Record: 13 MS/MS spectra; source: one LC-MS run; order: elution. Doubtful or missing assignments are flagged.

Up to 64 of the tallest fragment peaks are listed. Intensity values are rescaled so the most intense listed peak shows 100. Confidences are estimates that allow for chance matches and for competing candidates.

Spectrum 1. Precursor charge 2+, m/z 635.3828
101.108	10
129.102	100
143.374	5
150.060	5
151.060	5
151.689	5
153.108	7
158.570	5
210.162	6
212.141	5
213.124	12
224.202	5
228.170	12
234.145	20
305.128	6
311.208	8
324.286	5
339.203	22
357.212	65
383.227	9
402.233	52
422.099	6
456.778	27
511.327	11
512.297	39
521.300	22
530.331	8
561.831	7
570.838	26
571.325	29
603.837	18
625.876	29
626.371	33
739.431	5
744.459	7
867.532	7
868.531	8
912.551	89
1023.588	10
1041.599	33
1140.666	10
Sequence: KVEPATLKPASK via the M+1 peak (99%)
Chemical formula: C57H101N15O17; Calculated monoisotopic mass: 1267.7500 Da; Explained intensity: 84%; From protein: Thioredoxin domain-containing protein (PSYICH_LOCUS13822, A0A9P0DB43)
Peak identities: 101.108 [a1], 129.102 [y1-H2O], 210.162 [b2-H2O], 228.170 [b2], 234.145 [y2], 339.203 [b3-H2O], 357.212 [b3], 383.227 [PATL internal], 402.233 [y4], 456.778 [y9²⁺], 511.327 [PATLK internal], 512.297 [y10-H2O²⁺], 521.300 [y10²⁺], 530.331 [y5], 561.831 [b11²⁺], 570.838 [y11²⁺], 625.876 [precursor-H2O²⁺], 626.371 [precursor-NH3²⁺], 739.431 [b7], 744.459 [y7], 867.532 [b8], 868.531 [b8 M+1], 912.551 [y9], 1023.588 [y10-H2O], 1041.599 [y10], 1140.666 [y11]

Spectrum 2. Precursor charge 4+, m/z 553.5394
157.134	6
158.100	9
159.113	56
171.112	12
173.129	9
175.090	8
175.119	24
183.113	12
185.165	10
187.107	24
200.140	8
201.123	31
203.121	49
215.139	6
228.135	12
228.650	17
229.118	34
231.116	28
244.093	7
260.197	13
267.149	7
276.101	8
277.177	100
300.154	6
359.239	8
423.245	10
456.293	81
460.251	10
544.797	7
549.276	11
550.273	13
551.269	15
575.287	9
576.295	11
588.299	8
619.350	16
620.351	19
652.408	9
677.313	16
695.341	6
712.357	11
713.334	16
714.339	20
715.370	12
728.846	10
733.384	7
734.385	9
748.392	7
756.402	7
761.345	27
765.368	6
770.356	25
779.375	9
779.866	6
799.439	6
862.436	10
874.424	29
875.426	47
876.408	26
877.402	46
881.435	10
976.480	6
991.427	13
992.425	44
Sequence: SVIDHTLDKSEC(cam)ATVPPAIR via the M+2 peak (90%)
Chemical formula: C94H157N27O32S; Calculated monoisotopic mass: 2208.1209 Da; Explained intensity: 33%; From protein: Succinate dehydrogenase [ubiquinone] flavoprotein subunit, mitochondrial (PSYICH_LOCUS6849, A0A9P0CTY8)
Peak identities: 159.113 [a2], 175.119 [y1], 187.107 [b2], 228.650 [y4²⁺], 277.177 [y5²⁺], 359.239 [y3], 456.293 [y4], 652.408 [y6], 728.846 [b13²⁺], 748.392 [b7-H2O], 770.356 [b14-H2O²⁺], 779.375 [b14²⁺], 881.435 [b8]

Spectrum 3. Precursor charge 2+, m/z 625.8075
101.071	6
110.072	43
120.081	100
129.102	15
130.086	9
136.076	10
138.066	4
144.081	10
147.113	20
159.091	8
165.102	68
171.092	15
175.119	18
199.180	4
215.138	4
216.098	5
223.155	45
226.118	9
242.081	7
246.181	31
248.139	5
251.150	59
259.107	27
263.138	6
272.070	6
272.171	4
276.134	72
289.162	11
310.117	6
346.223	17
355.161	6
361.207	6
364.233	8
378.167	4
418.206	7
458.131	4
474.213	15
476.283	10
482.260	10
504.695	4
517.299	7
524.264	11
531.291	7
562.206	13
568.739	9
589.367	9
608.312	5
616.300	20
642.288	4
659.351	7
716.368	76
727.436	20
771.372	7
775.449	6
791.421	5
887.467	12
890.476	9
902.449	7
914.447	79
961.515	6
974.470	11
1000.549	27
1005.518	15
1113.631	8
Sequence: QC(cam)ADWITVTR via the M+1 peak (90%)
Chemical formula: C53H84N16O17S; Calculated monoisotopic mass: 1248.5921 Da; Explained intensity: 9%; From protein: KASH domain-containing protein (PSYICH_LOCUS12718, A0A9P0D983)
Peak identities: 101.071 [a1], 159.091 [imm(W)], 175.119 [y1], 272.070 [b2-NH3], 458.131 [b4-NH3], 476.283 [y4], 589.367 [y5], 616.300 [precursor-H2O²⁺], 775.449 [y6], 890.476 [y7], 961.515 [y8]

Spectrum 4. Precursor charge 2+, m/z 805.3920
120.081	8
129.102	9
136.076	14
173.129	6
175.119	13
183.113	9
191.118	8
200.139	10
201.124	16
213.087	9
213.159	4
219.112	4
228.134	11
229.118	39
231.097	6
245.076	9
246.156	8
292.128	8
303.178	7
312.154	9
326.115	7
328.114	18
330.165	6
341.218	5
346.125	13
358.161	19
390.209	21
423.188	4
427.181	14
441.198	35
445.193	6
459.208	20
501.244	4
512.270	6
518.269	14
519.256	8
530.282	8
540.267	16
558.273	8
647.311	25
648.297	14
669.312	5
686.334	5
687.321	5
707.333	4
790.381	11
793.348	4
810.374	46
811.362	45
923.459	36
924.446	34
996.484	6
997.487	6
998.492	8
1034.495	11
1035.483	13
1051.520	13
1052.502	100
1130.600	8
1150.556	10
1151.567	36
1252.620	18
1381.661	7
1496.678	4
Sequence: LDETVQ(deam)LYEQSQR (85%); or LDETVQLYEQ(deam)SQR (10%)
Chemical formula: C68H108N18O27; Calculated monoisotopic mass: 1608.7631 Da; Explained intensity: 67%; From protein: Paramyosin (PSYICH_LOCUS13448, A0A9P0GES1)
Peak identities (first sequence): 136.076 [imm(Y)], 175.119 [y1], 201.124 [a2], 213.087 [ET-H2O internal], 229.118 [b2], 231.097 [ET internal], 245.076 [DE internal], 303.178 [y2], 328.114 [DET-H2O internal], 330.165 [a3], 346.125 [DET internal], 358.161 [b3], 390.209 [y3], 441.198 [b4-H2O], 445.193 [DETV internal], 459.208 [b4], 501.244 [y4-NH3], 518.269 [y4], 530.282 [a5], 540.267 [b5-H2O], 558.273 [b5], 647.311 [y5], 669.312 [b6-H2O], 687.321 [b6], 793.348 [y6-NH3], 810.374 [y6], 923.459 [y7], 1034.495 [y8-H2O], 1035.483 [y8-NH3], 1052.502 [y8], 1151.567 [y9], 1252.620 [y10], 1381.661 [y11], 1496.678 [y12]

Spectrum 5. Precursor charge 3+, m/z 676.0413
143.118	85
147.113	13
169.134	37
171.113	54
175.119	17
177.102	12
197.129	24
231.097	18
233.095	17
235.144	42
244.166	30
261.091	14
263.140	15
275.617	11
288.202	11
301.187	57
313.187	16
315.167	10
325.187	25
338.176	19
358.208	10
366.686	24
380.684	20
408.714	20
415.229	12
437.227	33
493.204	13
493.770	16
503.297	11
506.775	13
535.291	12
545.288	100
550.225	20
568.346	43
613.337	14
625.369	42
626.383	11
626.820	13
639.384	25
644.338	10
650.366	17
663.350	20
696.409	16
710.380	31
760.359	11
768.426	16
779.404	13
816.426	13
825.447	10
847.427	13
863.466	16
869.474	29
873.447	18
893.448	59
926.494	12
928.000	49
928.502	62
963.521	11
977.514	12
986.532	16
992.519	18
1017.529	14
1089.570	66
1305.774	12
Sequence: unknown

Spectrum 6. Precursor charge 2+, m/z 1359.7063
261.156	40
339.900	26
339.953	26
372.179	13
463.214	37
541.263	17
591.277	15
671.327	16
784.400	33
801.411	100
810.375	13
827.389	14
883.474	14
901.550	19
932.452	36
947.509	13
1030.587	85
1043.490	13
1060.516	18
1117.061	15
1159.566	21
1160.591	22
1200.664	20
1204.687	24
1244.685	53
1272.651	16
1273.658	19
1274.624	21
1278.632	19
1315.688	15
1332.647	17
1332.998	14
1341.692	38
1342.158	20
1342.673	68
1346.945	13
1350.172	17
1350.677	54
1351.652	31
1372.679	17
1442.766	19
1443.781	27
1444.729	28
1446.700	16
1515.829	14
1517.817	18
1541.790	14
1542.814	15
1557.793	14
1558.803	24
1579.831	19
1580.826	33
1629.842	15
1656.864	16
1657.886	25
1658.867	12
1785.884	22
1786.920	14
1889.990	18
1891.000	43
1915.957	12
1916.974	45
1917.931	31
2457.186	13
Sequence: LEELNNNPNVHGIIVQMPLQSDNK via the M+2 peak (90%)
Chemical formula: C116H190N34O39S; Calculated monoisotopic mass: 2715.3650 Da; Explained intensity: 49%; From protein: C-1-tetrahydrofolate synthase, cytoplasmic (PSYICH_LOCUS15104, A0A9P0GLG2)
Peak identities: 261.156 [y2], 372.179 [b3], 463.214 [y4], 541.263 [PLQSD internal], 591.277 [y5], 801.411 [y7], 810.375 [b7-NH3], 827.389 [b7], 932.452 [y8], 1043.490 [y9-NH3], 1060.516 [y9], 1159.566 [y10], 1272.651 [y11], 1273.658 [y11 M+1], 1274.624 [b11], 1350.172 [precursor-NH3²⁺], 1350.677 [precursor-NH3²⁺ M+1], 1442.766 [y13], 1443.781 [y13 M+1], 1444.729 [b13], 1557.793 [b14], 1558.803 [b14 M+1], 1579.831 [y14], 1580.826 [y14 M+1], 1656.864 [b15], 1889.990 [y17], 1891.000 [y17 M+1], 1915.957 [b17], 1916.974 [b17 M+1], 2457.186 [y22-NH3]

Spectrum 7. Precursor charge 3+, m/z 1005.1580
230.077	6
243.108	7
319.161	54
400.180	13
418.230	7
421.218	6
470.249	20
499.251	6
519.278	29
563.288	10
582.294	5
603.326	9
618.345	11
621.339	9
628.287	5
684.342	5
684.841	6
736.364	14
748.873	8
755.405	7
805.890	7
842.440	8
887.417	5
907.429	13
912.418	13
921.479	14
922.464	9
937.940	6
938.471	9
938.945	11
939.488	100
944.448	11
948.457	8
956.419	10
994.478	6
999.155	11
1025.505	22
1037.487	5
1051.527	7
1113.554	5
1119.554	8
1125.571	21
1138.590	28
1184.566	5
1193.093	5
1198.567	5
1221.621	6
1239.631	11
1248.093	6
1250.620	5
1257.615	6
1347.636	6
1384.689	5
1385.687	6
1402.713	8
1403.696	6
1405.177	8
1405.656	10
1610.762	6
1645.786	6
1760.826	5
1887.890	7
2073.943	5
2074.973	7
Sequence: GINDVEFHLITYGGENQWPSHVTVN(deam)GK via the M+1 peak (90%)
Chemical formula: C135H198N36O43; Calculated monoisotopic mass: 3011.4413 Da; Explained intensity: 80%; From protein: Apolipophorin (PSYICH_LOCUS3168, A0A9P0CET2)
Peak identities: 230.077 [ND internal], 243.108 [NQ internal], 319.161 [y3], 400.180 [b4], 418.230 [y4], 421.218 [PSHV internal], 470.249 [y9²⁺], 499.251 [b5], 519.278 [y5], 563.288 [y10²⁺], 618.345 [y6], 621.339 [PSHVTV internal], 628.287 [b6], 684.342 [y12²⁺], 684.841 [y12²⁺ M+1], 755.405 [y7], 805.890 [y15²⁺], 842.440 [y8], 887.417 [y16²⁺], 912.418 [b8], 921.479 [y9-H2O], 922.464 [y9-NH3], 937.940 [y17²⁺], 939.488 [y9], 944.448 [b17²⁺], 994.478 [y18²⁺], 999.155 [precursor-NH3³⁺], 1025.505 [b9], 1037.487 [b18²⁺], 1119.554 [y20²⁺], 1125.571 [y10], 1138.590 [b10], 1184.566 [y21-NH3²⁺], 1193.093 [y21²⁺], 1221.621 [b11-H2O], 1239.631 [b11], 1257.615 [y22²⁺], 1347.636 [b24²⁺], 1384.689 [b12-H2O], 1385.687 [b12-NH3], 1402.713 [b12], 1405.177 [b25²⁺], 1610.762 [y15], 1645.786 [b15], 1887.890 [b17], 2073.943 [b18]

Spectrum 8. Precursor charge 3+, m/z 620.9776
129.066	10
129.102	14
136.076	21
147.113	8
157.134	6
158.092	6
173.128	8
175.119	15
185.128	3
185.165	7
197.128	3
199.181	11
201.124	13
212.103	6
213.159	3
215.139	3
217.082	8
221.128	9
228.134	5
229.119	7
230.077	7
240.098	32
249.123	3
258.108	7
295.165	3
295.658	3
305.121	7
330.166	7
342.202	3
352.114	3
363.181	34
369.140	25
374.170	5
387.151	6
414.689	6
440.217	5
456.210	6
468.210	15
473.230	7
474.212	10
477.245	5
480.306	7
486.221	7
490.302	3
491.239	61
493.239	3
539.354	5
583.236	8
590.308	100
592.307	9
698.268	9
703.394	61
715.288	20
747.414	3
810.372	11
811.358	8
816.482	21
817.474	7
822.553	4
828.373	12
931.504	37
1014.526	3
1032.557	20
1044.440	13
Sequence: EQEVDNLTDLLVQGMR via the M+1 peak (99%)
Chemical formula: C77H130N22O29S; Calculated monoisotopic mass: 1858.9095 Da; Explained intensity: 76%; From protein: LIM zinc-binding domain-containing protein (PSYICH_LOCUS14485, A0A9P0GM57)
Peak identities: 158.092 [y1-NH3], 175.119 [y1], 185.165 [LV-CO internal], 197.128 [LT-H2O internal], 201.124 [EV-CO internal], 213.159 [LV internal], 215.139 [LT internal], 217.082 [TD internal], 228.134 [NL internal], 229.119 [EV internal], 230.077 [DN internal], 240.098 [b2-H2O], 258.108 [b2], 295.658 [y5²⁺], 330.166 [LTD internal], 342.202 [DLL internal], 363.181 [y3], 369.140 [b3-H2O], 387.151 [b3], 468.210 [b4-H2O], 473.230 [y4-H2O], 474.212 [y4-NH3], 486.221 [b4], 491.239 [y4], 583.236 [b5-H2O], 590.308 [y5], 698.268 [b6-NH3], 703.394 [y6], 715.288 [b6], 810.372 [b7-H2O], 816.482 [y7], 828.373 [b7], 931.504 [y8], 1032.557 [y9], 1044.440 [b9]

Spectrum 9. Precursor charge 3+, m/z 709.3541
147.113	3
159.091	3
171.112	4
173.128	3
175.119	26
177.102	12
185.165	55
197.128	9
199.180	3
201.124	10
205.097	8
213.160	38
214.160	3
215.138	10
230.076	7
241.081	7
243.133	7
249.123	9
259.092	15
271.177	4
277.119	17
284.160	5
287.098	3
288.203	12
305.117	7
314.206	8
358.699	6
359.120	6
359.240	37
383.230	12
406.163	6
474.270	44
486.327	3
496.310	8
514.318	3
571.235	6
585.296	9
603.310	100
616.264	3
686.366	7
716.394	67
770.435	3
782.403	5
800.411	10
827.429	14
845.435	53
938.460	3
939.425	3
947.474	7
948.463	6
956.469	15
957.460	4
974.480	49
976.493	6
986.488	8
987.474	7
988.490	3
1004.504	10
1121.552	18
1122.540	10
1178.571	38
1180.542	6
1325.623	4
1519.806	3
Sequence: IVTSLGDNFGFEEIEDALR via the M+1 peak (99%)
Chemical formula: C94H145N23O33; Calculated monoisotopic mass: 2124.0375 Da; Explained intensity: 90%; From protein: Alanine--glyoxylate aminotransferase (PSYICH_LOCUS15400, A0A9P0DAQ4)
Peak identities: 171.112 [LG internal], 173.128 [VT-CO internal], 175.119 [y1], 177.102 [FG-CO internal], 185.165 [a2], 201.124 [VT internal], 205.097 [FG internal], 213.160 [b2], 215.138 [EI-CO internal], 230.076 [DN internal], 241.081 [EE-H2O internal], 243.133 [EI internal], 249.123 [FE-CO internal], 259.092 [EE internal], 271.177 [y2-NH3], 277.119 [FE internal], 287.098 [GDN internal], 288.203 [y2], 314.206 [b3], 358.699 [y6²⁺], 359.240 [y3], 383.230 [b4-H2O], 406.163 [FEE internal], 474.270 [y4], 486.327 [a5], 496.310 [b5-H2O], 514.318 [b5], 585.296 [y5-H2O], 603.310 [y5], 686.366 [b7], 716.394 [y6], 782.403 [b8-H2O], 800.411 [b8], 827.429 [y7-H2O], 845.435 [y7], 947.474 [b9], 956.469 [y8-H2O], 957.460 [y8-NH3], 974.480 [y8], 986.488 [b10-H2O], 987.474 [b10-NH3], 1004.504 [b10], 1121.552 [y9], 1178.571 [y10], 1325.623 [y11]

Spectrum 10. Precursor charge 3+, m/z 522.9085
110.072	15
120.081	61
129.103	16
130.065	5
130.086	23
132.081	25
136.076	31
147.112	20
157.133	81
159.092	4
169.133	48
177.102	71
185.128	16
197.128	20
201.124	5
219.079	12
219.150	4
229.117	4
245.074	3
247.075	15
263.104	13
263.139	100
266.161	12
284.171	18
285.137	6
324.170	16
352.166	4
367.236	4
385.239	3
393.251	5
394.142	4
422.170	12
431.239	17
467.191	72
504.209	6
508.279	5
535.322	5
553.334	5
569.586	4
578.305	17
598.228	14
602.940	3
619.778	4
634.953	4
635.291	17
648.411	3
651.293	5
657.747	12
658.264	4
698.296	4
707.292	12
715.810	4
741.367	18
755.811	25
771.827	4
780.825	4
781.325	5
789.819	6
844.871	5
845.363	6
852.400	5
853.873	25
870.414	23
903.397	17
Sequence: (cam)-FFDMVEYFFHK (75%); or something unlisted (25%)
Peak identities: 110.072 [imm(H)], 120.081 [imm(F)], 129.103 [y1-H2O], 130.086 [y1-NH3], 136.076 [imm(Y)], 147.112 [y1], 177.102 [a1], 201.124 [VE-CO internal], 219.079 [DM-CO internal], 229.117 [VE internal], 247.075 [DM internal], 263.104 [FD internal], 266.161 [y2-H2O], 284.171 [y2], 324.170 [a2], 352.166 [b2], 394.142 [FDM internal], 431.239 [y3], 467.191 [b3], 578.305 [y4], 598.228 [b4], 741.367 [y5], 852.400 [y6-H2O], 870.414 [y6]

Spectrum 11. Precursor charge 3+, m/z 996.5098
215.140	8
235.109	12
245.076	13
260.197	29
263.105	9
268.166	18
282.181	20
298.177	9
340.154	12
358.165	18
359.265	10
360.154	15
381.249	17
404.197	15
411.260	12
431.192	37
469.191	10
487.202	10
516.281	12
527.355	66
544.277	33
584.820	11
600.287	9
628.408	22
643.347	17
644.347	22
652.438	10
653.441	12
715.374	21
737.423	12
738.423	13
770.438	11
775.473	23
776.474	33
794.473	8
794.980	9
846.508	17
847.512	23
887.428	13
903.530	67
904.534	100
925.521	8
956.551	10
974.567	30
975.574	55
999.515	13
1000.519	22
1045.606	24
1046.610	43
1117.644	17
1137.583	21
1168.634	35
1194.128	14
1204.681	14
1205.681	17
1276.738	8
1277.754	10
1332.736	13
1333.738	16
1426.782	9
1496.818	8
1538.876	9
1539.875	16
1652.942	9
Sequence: ELDELLSDMMLTVQSIPDLKPSSATPR via the M+1 peak (90%)
Chemical formula: C128H216N32O45S2; Calculated monoisotopic mass: 2985.5039 Da; Explained intensity: 15%; From protein: Tensin (PSYICH_LOCUS6103, A0A9P0CUZ5)
Peak identities: 215.140 [a2], 340.154 [b3-H2O], 358.165 [b3], 469.191 [b4-H2O], 487.202 [b4], 584.820 [y11²⁺], 600.287 [b5], 715.374 [y7], 956.551 [y9], 1137.583 [y21²⁺], 1168.634 [y11], 1194.128 [y22²⁺], 1496.818 [y14]

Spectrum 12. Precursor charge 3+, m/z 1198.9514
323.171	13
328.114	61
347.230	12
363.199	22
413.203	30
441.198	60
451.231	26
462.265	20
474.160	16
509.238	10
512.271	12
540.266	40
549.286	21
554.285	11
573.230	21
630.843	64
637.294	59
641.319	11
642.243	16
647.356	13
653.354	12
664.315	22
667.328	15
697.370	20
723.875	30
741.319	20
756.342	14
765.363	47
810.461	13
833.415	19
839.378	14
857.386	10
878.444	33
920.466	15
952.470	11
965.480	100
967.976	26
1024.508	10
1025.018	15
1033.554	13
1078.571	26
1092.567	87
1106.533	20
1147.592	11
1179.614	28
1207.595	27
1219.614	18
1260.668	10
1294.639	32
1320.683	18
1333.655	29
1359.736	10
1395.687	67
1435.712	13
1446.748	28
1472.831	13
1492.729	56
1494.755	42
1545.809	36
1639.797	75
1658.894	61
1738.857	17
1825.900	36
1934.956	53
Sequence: GEPPQQPVC(cam)ILNIVLPDDIVTDTISLTDSDSLK via the M+2 peak (99%)
Chemical formula: C156H258N38O56S; Calculated monoisotopic mass: 3591.8230 Da; Explained intensity: 57%; From protein: Ankyrin-2 (PSYICH_LOCUS9290, A0A9P0CU19)
Peak identities: 323.171 [PPQ internal], 328.114 [PDD internal], 347.230 [y3], 441.198 [LPDD internal], 451.231 [PPQQ internal], 509.238 [b5], 540.266 [PDDIV internal], 549.286 [y5], 637.294 [b6], 641.319 [PDDIVT internal], 647.356 [PPQQPV internal], 664.315 [y6], 697.370 [PVC(cam)ILN internal], 765.363 [y7], 833.415 [b8], 878.444 [y8], 965.480 [y9], 967.976 [y18²⁺], 1078.571 [y10], 1106.533 [b10], 1179.614 [y11], 1219.614 [b11], 1294.639 [y12], 1333.655 [b12], 1395.687 [y13], 1446.748 [b13], 1494.755 [y14], 1545.809 [b14], 1658.894 [b15], 1934.956 [y18]

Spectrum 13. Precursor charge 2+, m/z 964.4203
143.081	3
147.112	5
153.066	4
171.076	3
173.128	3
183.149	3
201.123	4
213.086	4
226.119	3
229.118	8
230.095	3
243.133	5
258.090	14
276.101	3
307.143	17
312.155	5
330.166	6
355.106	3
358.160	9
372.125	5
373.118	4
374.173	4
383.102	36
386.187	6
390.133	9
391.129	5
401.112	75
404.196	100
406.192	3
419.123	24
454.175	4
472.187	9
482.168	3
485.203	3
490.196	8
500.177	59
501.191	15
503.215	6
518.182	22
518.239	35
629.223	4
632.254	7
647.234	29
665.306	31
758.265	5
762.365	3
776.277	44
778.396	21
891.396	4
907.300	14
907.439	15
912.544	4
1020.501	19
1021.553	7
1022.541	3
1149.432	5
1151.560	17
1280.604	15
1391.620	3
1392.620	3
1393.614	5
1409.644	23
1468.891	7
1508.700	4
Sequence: C(cam)SSTVEEMLEMLNPC(cam)K (85%); or something unlisted (15%)
Chemical formula: C77H130N20O29S4; Calculated monoisotopic mass: 1926.8195 Da; Explained intensity: 26%; From protein: Uncharacterized protein (PSYICH_LOCUS2983, A0A9P0CMK9)
Peak identities: 147.112 [y1], 307.143 [y2], 312.155 [TVE-H2O internal], 330.166 [TVE internal], 358.160 [VEE internal], 372.125 [EEM-H2O internal], 374.173 [EML internal], 386.187 [y3-H2O], 390.133 [EEM internal], 404.196 [y3], 503.215 [EEML internal], 518.239 [y4], 762.365 [y6], 1393.614 [y11]

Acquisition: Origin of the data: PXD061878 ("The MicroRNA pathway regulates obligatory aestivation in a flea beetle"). Source species: Psylliodes chrysocephalus. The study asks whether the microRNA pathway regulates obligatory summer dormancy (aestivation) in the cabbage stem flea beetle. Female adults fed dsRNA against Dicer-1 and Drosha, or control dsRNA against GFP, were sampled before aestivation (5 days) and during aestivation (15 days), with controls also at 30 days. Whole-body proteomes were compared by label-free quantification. The sample: material: whole body, adult females (pool of 4). Enzyme: trypsin. Spectra from Q Exactive, fragmentation method HCD.